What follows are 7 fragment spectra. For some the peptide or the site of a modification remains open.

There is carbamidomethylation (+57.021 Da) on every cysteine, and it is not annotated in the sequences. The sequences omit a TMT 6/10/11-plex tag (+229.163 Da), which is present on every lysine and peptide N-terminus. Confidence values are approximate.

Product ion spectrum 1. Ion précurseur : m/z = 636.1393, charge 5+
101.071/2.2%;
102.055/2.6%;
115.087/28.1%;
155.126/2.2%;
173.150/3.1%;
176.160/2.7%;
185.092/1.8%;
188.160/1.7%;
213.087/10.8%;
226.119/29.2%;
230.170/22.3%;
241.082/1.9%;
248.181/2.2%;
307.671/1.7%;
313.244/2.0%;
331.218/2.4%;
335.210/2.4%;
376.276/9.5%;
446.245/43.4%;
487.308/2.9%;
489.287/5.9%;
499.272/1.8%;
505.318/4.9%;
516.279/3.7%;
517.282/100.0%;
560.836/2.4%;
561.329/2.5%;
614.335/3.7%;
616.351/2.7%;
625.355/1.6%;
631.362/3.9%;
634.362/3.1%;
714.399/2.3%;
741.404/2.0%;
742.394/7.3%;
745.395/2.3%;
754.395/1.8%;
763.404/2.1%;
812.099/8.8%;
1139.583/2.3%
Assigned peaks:
376.276	y1 +K
505.318	y2 +E
634.362	y3 +E
763.404	y4 +E
560.836	y5^2 +K
625.355	y6^2 +E
754.395	y8^2 +EE
741.404	y12^3
812.099	y14^3 +PD
331.218	b1 +T
446.245	b2 +D
517.282	b3 +A
614.335	b4 +P
742.394	b5 +Q
487.308	y2-18
616.351	y3-18
745.395	y4-18
499.272	b3-18
489.287	a3
714.399	a5
185.092	internal PD-28
213.087	internal PD
226.119	internal PQ
101.071	Imm-Q
102.055	Imm-E
230.170	whole tag
561.329	y5^2 13C
Peptide call: TDAPQPDVKEEEEEKEEEK as its M+1 isotope
Match confidence: 99%
Other possibilities: none close
Mods: only the fixed ones | Intensity explained: 83% | Backbone bonds with an ion: 13 of 18 | Species: Homo sapiens | Order not fixed by the main ion series: P6-D7, V8-E11

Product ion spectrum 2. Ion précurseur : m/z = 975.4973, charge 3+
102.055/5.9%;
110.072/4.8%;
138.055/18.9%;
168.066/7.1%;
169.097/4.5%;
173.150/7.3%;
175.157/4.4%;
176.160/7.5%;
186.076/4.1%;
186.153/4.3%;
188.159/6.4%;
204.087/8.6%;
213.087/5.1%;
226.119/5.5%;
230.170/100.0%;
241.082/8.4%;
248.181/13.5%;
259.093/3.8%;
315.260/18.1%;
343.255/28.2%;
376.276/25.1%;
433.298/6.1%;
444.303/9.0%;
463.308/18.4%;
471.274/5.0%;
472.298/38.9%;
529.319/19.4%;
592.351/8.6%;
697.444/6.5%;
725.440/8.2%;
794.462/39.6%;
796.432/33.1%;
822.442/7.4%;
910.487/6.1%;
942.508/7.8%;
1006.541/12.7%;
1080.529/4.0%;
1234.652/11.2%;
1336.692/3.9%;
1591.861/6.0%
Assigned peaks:
376.276	y1 +K
463.308	y2 +S
592.351	y3 +E
822.442	y5 +TE
1080.529	y7 +EE
1591.861	y10 +PGK
796.432	y10^2
910.487	y12^2 +VE
343.255	b1 +L
472.298	b2 +E
529.319	b3 +G
725.440	b5 +PV
794.462	b6-98
1006.541	b8-98
1234.652	b10-98
315.260	a1
444.303	a2
697.444	a5
942.508	precursor-98^3
213.087	internal PD
241.082	internal EE-18
259.093	internal EE
102.055	Imm-E
230.170	whole tag
Peptide call: LEGPVS[+79.9663]PDVEPGKEETEESK as its M+1 isotope
Match confidence: 99%
Other possibilities: none close
Mods: phosphorylation on S6 | Intensity explained: 79% | Backbone bonds with an ion: 11 of 19 | Species: Homo sapiens | Order not fixed by the main ion series: P4-V5, S6-D8, V9-E10, P11-K13, T16-E17

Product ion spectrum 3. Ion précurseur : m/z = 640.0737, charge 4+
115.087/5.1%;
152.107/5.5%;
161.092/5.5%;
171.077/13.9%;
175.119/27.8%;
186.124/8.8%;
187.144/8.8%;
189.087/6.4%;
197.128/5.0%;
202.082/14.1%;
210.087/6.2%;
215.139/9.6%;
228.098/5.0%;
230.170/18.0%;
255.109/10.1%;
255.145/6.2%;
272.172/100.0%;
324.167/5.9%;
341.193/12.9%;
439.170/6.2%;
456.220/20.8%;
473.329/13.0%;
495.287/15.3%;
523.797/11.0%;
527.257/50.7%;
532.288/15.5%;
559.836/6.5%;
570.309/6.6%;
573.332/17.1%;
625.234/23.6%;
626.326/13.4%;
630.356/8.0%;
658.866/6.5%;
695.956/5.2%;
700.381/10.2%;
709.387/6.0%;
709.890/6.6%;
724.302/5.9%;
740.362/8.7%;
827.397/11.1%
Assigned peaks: none
Peptide call: no reliable match

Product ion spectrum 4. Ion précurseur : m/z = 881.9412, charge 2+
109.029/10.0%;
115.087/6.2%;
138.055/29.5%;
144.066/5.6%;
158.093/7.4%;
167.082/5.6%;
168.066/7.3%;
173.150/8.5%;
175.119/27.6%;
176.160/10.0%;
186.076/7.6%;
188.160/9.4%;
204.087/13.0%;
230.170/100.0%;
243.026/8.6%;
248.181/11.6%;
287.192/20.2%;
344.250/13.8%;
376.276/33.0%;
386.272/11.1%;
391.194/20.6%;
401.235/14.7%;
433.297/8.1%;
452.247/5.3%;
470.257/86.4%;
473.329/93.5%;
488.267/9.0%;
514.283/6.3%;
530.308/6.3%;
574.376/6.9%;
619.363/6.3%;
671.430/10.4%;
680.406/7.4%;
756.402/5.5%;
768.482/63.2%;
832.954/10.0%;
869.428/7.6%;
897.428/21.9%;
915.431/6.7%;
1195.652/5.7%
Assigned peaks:
376.276	y1 +K
473.329	y2 +P
574.376	y3 +T
671.430	y4 +P
768.482	y5 +P
1195.652	y9
287.192	b1 +G
401.235	b2 +N
470.257	b3-98
897.428	b7-98
832.954	precursor-98^2
230.170	whole tag
Peptide call: GNS[+79.9663]PNSEPPTPK
Match confidence: 95%
Other possibilities: none close
Mods: phosphorylation on S3 | Intensity explained: 62% | Backbone bonds with an ion: 8 of 11 | Species: Homo sapiens | Order not fixed by the main ion series: P4-E7

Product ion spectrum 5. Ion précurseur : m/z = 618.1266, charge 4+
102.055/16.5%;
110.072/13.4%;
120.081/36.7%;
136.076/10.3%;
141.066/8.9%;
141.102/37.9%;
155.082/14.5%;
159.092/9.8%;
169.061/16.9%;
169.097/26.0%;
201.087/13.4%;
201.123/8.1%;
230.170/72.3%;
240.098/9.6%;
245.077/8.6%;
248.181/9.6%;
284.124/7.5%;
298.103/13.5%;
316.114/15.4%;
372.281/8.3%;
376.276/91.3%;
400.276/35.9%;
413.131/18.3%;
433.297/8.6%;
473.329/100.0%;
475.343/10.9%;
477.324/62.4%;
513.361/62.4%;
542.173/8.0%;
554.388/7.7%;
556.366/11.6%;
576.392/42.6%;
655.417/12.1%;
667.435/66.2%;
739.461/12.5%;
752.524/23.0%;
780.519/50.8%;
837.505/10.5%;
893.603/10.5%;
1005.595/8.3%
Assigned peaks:
376.276	y1 +K
473.329	y2 +P
400.276	b2 +GL
513.361	b3 +L
667.435	b5 +PG
780.519	b6 +L
893.603	b7 +L
556.366	y3-98
655.417	y8-98^2
739.461	y10-98^2
372.281	a2
752.524	a6
141.102	internal PA-28
155.082	internal PG
169.097	internal PA
284.124	internal PAD
230.170	whole tag
Peptide call: GLLPGLLPAPADKLT[+79.9663]PK as its M+1 isotope
Match confidence: 99%
Other possibilities: none close
Mods: phosphorylation on T15 | Intensity explained: 64% | Backbone bonds with an ion: 7 of 16 | Species: Homo sapiens | Order not fixed by the main ion series: G1-L2, P4-G5, P8-T15

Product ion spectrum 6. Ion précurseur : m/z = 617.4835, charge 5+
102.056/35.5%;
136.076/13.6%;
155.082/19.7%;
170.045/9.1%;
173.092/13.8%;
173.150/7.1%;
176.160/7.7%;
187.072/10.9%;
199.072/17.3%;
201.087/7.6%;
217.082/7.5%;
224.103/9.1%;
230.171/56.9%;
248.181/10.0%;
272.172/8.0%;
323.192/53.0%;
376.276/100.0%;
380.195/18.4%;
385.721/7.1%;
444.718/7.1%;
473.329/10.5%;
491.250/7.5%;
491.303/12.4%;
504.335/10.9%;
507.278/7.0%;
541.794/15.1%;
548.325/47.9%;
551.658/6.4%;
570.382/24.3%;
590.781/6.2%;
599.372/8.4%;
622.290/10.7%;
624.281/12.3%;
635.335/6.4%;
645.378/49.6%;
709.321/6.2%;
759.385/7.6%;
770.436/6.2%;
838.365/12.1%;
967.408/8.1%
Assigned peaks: none
Peptide call: unknown

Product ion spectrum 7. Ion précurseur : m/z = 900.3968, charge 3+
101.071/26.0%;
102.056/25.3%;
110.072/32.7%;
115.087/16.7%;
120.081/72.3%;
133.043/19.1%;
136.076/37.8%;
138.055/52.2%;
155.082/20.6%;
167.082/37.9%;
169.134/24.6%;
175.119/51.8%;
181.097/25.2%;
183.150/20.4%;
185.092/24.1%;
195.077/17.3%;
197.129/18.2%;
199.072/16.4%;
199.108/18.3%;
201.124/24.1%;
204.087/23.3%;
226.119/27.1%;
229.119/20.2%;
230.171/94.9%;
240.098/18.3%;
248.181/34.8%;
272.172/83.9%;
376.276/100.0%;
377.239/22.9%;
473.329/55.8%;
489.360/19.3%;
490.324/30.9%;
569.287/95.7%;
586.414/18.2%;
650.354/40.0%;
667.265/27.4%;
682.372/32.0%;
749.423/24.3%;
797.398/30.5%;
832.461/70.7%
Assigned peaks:
175.119	y1 +R
272.172	y2 +P
667.265	y5 +PMS[+79.9663]
377.239	b1 +F
490.324	b2 +I
650.354	b3 +C
749.423	b4 +V
569.287	y5-98
682.372	y6-98
797.398	y7-98
832.461	b5-98
181.097	internal PT-18
199.108	internal PT
201.124	internal ID-28
229.119	internal ID
120.081	Imm-F
133.043	Imm-C(cam)
230.171	whole tag
Peptide call: FICVT[+79.9663]PTTCSNTIDLPMS[+79.9663]PR
Match confidence: 85%
Other possibilities: FICVTPTTCS[+79.9663]NTIDLPMS[+79.9663]PR (prob. 5%)
Localization is not certain.
Mods: phosphorylation on T5 and phosphorylation on S18 | Intensity explained: 54% | Backbone bonds with an ion: 7 of 19 | Species: Homo sapiens | Order not fixed by the main ion series: T5-L15, P16-S18

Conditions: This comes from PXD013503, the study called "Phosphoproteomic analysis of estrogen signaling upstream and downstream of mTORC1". Taxonomy: Homo sapiens. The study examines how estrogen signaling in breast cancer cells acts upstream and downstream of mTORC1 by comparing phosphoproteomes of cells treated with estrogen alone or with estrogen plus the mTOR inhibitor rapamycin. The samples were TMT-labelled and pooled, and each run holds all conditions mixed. Instrument = Q Exactive.